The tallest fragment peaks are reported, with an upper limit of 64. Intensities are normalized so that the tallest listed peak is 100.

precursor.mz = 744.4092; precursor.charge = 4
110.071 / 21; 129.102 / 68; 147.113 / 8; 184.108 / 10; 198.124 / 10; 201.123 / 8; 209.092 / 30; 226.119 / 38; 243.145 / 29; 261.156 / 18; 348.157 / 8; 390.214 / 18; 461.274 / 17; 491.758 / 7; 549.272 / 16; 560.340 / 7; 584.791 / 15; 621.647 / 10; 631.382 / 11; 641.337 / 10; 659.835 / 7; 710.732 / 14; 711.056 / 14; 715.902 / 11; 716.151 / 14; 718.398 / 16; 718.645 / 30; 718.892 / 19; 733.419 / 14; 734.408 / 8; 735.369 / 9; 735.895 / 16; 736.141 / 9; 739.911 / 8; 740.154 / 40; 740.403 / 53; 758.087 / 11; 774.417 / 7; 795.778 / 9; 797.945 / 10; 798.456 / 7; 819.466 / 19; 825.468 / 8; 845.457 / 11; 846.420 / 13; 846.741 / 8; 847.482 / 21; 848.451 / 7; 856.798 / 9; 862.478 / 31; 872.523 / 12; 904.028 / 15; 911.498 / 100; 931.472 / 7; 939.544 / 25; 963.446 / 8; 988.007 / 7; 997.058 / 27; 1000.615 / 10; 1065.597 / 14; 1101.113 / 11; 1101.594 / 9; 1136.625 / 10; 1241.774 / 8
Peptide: NKFEALAAHDAIVESHGALKQLAVSLNK (confident, 99%)
Monoisotopic mass: 2973.6036 Da; Precursor mass error: +1.4 ppm; Explained intensity: 77%; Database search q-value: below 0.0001; From protein: Fumarate hydratase class II (fumC, F0RAG1); Location: 264-291; Neutral mass: 2973.608 Da; Order taken from the database: S15-H16, G17-A18, Q21-L22, S25-L26
Ions assigned: 110.071 (imm. H); 129.102 (y1-H2O); 147.113 (y1); 201.123 (internal SL); 226.119 (b2-NH3); 243.145 (b2); 261.156 (y2); 348.157 (internal FEA); 390.214 (b3); 461.274 (y4); 491.758 (b9++); 549.272 (b10++); 560.340 (y5); 584.791 (b11++); 631.382 (y6); 641.337 (b12++); 710.732 (y20+++); 715.902 (y27++++); 716.151 (y27++++ isotope); 733.419 (y14++); 734.408 (y21+++); 739.911 (precursor-H2O++++); 740.154 (precursor-NH3++++); 740.403 (precursor-NH3++++ isotope); 758.087 (y22+++); 774.417 (b7); 795.778 (y23+++); 797.945 (y15++); 819.466 (y24+++); 845.457 (b8); 847.482 (y16++); 862.478 (y25+++); 872.523 (y8); 904.028 (y17++); 911.498 (y26+++); 931.472 (b18++); 939.544 (y18++); 988.007 (b19++); 997.058 (y19++); 1000.615 (y9); 1065.597 (y20++); 1101.113 (y21++); 1136.625 (y22++); 1241.774 (y12)

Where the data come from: The study's record names Cellulophaga lytica and Pseudosulfitobacter pseudonitzschiae. Sample conditions: material: cells from agar colonies; medium: RMAR agar (1.2% agar). Digested with trypsin. The measurements used Orbitrap Exploris 480 as the mass spectrometer and HCD for fragmentation.